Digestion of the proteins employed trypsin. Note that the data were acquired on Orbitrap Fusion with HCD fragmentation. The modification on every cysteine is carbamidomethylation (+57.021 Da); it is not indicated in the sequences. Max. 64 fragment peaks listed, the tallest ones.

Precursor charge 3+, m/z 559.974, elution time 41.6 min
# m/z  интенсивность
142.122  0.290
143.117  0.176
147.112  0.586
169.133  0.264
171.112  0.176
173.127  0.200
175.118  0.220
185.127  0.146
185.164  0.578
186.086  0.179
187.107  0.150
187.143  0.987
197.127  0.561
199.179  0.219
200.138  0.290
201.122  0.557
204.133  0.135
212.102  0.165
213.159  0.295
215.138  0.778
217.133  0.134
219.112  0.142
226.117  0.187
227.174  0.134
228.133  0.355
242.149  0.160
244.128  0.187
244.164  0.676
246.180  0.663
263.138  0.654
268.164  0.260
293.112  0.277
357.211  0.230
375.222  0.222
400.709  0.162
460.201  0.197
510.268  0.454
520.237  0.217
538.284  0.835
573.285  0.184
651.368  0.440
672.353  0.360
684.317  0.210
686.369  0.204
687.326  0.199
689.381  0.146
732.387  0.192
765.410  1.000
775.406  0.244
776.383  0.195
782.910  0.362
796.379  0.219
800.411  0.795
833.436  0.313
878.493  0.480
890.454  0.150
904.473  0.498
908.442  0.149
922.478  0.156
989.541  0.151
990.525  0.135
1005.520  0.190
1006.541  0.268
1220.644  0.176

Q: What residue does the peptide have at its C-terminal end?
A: Residue: lysine (K).

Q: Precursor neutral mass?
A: 1676.900 Da, calculated as (m/z − 1.00728) × 3.

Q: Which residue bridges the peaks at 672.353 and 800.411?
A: Delta = 128.058; match: glutamine (Q) (residue mass 128.059).

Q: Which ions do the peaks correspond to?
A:
147.112	y1+
187.143	a2+
197.127	b2-H2O+
200.138	int(VQ-CO)
215.138	b2+
228.133	int(VQ)
242.149	int(QI)
244.128	int(DK)
246.180	y2+
293.112	int(YE)
357.211	y3-H2O+
375.222	y3+
400.709	b7++
460.201	int(TDKD)
520.237	int(NIYE)
538.284	y4+
573.285	b5+
651.368	y5+
672.353	b6+
732.387	y12++
765.410	y6+
782.910	y13++
800.411	b7+
878.493	y7+
1220.644	y10+

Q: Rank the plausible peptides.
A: ITDKDVQINIYEVK
Confidence: confident, 99%